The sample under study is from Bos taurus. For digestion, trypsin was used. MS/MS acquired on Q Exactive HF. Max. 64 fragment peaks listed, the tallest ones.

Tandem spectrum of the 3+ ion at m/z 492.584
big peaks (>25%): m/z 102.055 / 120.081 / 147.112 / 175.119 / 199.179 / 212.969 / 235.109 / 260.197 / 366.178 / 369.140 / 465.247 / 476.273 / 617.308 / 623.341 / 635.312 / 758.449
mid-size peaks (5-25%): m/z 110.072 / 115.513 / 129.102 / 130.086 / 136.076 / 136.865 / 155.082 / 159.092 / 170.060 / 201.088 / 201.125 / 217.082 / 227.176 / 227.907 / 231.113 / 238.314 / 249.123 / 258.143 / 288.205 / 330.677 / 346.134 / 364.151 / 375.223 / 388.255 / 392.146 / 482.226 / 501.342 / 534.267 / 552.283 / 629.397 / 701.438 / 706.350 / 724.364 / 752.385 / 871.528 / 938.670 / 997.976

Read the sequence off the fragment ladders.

The precursor, m/z 492.584 with charge state 3+, has neutral mass 1474.730 Da.

Take water plus a proton (19.018) as the start and read the y series from the C-terminus:
y1 147.112: +128.094 = K
y2 260.197: +113.085 = L/I
y3 375.223: +115.026 = D
y4 476.273: +101.050 = T
y5 623.341: +147.068 = F
y6 752.385: +129.044 = E
Subtract the last y ion from the whole peptide (MH+): 723.35 = an unassigned stretch

b series, reading in from the N-terminus, initial value a proton (1.007):
b 366.178: +365.171 = an unassigned stretch
b 465.247: +99.069 = V
b 552.283: +87.036 = S
b 724.364: +172.081 = a mass that would fit A + T

These singly charged ions give only part of the sequence: <gap 365.171>VS<gap 172.081>EFTDLK. I and L are not distinguished.

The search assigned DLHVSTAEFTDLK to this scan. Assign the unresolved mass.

DLH weighs 365.170, for the gap of 365.171.
TA weighs 172.085, for the gap of 172.081.
The whole peptide comes to 1474.730 Da, against 1474.730 measured.

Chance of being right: 0.99
Labelled peaks: 102.055: imm. E | 110.072: imm. H | 120.081: imm. F | 129.102: y1-H2O | 130.086: y1-NH3 | 147.112: y1 | 201.088: int AE | 201.125: a2 | 217.082: int TD | 231.113: int FT-H2O | 249.123: int FT | 260.197: y2 | 364.151: int FTD | 366.178: b3 | 375.223: y3 | 465.247: b4 | 476.273: y4 | 534.267: b5-H2O | 552.283: b5 | 623.341: y5 | 635.312: b6-H2O | 706.350: b7-H2O | 724.364: b7 | 752.385: y6